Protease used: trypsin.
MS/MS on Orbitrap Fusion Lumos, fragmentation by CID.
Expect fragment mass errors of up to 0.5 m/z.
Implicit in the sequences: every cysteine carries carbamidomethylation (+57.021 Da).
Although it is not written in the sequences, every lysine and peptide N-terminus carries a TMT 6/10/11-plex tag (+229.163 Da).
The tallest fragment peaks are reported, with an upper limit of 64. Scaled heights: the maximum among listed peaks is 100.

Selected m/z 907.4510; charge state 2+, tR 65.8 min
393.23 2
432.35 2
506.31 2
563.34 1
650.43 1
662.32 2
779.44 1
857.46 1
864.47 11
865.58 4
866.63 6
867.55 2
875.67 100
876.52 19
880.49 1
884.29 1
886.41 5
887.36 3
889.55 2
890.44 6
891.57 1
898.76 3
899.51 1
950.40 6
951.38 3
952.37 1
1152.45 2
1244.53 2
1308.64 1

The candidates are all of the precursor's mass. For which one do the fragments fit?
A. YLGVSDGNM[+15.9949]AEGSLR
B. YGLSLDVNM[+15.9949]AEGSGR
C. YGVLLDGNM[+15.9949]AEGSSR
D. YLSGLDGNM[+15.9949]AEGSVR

Answer: A, YLGVSDGNM[+15.9949]AEGSLR.

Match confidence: 99%
Labelled peaks: 864.47 (b6+), 950.40 (y9+), 865.58 (b6+ isotope), 951.38 (y9+ isotope), 662.32 (b4+), 393.23 (b1+), 506.31 (b2+), 563.34 (b3+)